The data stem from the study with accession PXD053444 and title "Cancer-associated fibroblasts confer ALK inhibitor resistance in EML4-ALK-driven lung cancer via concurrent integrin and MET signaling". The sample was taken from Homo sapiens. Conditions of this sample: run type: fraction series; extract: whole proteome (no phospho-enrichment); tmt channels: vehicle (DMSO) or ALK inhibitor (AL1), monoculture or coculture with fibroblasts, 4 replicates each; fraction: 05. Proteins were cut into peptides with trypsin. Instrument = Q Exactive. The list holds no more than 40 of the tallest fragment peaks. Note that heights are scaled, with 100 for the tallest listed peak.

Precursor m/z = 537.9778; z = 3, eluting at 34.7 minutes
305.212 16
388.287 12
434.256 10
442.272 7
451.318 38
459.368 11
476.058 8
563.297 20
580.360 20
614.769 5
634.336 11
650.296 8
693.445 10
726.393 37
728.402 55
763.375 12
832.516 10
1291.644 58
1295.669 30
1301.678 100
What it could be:
- (tmtpro)-EEAERLEK(tmtpro) (confidence 0.99)
Calculated mass: 1610.9125 Da; Matched intensity: 31%; Bonds covered: 7 of 7; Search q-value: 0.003; Protein: Radixin (RDX, P35241); Species: Homo sapiens
Fragment annotation: 305.212 = cleaved tag, 434.256 = b1+, 451.318 = y1+, 563.297 = b2+, 580.360 = y2+, 634.336 = b3+, 693.445 = y3+, 763.375 = b4+, 832.516 = y4-NH3+